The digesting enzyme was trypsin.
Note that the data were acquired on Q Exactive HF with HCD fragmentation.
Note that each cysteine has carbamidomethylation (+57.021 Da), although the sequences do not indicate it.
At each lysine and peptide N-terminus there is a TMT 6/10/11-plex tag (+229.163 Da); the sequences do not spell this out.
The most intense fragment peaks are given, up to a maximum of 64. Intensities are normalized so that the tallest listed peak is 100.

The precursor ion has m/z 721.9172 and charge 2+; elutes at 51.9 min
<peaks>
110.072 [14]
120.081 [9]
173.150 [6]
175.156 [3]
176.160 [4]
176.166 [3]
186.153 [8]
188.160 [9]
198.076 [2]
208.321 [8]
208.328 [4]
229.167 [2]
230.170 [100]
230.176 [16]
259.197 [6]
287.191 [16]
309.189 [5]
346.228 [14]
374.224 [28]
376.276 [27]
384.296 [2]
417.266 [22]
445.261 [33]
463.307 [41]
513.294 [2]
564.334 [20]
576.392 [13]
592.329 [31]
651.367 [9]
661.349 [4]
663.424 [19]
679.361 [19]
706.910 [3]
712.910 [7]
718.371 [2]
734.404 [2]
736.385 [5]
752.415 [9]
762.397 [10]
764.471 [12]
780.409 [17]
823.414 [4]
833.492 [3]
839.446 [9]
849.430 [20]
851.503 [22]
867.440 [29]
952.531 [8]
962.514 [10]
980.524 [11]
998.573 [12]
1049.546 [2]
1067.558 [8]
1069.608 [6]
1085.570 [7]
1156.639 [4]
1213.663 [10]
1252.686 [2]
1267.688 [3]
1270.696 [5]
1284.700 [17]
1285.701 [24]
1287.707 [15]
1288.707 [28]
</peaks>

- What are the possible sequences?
  GSAFSTSISK
Chance of being right: 99%

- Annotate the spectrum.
  120.081 immonium F
230.170 tag ion
259.197 a1+
287.191 b1+
346.228 a2+
374.224 b2+
376.276 y1+
417.266 a3+
445.261 b3+
463.307 y2+
564.334 a4+
576.392 y3+
592.329 b4+
651.367 a5+
661.349 b5-H2O+
663.424 y4+
679.361 b5+
712.910 precursor-H2O++
752.415 a6+
762.397 b6-H2O+
764.471 y5+
780.409 b6+
833.492 y6-H2O+
839.446 a7+
849.430 b7-H2O+
851.503 y6+
867.440 b7+
952.531 a8+
962.514 b8-H2O+
980.524 b8+
998.573 y7+
1049.546 b9-H2O+
1067.558 b9+
1069.608 y8+
1156.639 y9+

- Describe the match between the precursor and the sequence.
  Calculated m/z 721.9164 implies an error of +1.1 ppm.